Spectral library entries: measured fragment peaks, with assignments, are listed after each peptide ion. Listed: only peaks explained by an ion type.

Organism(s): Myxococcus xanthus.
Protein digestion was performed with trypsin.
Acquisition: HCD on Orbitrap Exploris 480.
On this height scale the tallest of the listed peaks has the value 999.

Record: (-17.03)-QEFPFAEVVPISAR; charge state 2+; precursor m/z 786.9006
485.21 196 b(4)
543.33 999 y(5)
593.33 214 y(11)++
642.39 479 y(6)
741.46 446 y(7)
870.51 455 y(8)
941.54 546 y(9)
1088.61 275 y(10)
1185.67 123 y(11)
Conf.: probable

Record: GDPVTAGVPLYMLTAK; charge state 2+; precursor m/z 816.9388
254.15 63 int(GVP)
270.11 332 b(3)
280.17 166 int(PVT-H2O)
298.18 203 int(PVT)
319.20 58 y(3)
329.18 325 int(VTAG)
374.21 61 int(PLY)
432.28 74 y(4)
470.22 177 b(5)
505.25 79 int(PLYM)
523.25 124 b(6)-H2O
525.30 119 int(PVTAGV)
541.26 102 b(6)
563.32 77 y(5)
598.28 114 b(7)
618.33 67 int(PLYML)
669.36 67 a(8)
697.35 208 b(8)
726.39 64 y(6)
730.91 62 y(14)++
731.41 76 y(14)++ iso1
936.52 999 y(8)
1035.59 118 y(9)
1092.61 490 y(10)
1264.70 596 y(12)
Conf.: secure

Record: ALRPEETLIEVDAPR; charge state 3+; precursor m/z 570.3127
255.14 147 y(2)-NH3
272.17 205 y(2)
326.18 32 y(3)-NH3
341.23 61 b(3)
343.21 550 y(3)
390.21 96 b(7)-H2O++
399.21 122 b(7)++
446.75 102 b(8)-H2O++
455.75 84 b(8)++
458.24 535 y(4)
512.29 42 b(9)++
557.30 566 y(5)
567.32 39 b(5)
668.34 115 y(6)-H2O
686.35 999 y(6)
696.37 142 b(6)
779.40 246 b(7)-H2O
797.41 504 b(7)
799.43 446 y(7)
882.50 218 a(8)
892.49 42 b(8)-H2O
910.50 881 b(8)
1023.59 168 b(9)
1152.62 128 b(10)
Conf.: secure

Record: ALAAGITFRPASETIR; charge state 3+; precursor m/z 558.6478
256.17 93 b(3)
327.20 12 b(4)
389.25 21 y(3)
451.26 24 b(9)++
538.79 22 y(9)++
589.32 147 y(10)++
645.86 73 y(11)++
674.37 377 y(12)++
709.89 423 y(13)++
736.41 12 y(14)-H2O++
736.90 13 y(14)-NH3++
745.41 999 y(14)++
773.41 67 y(7)
801.95 14 y(15)++
802.45 17 y(15)++ iso1
1160.60 17 y(10)-NH3
Conf.: secure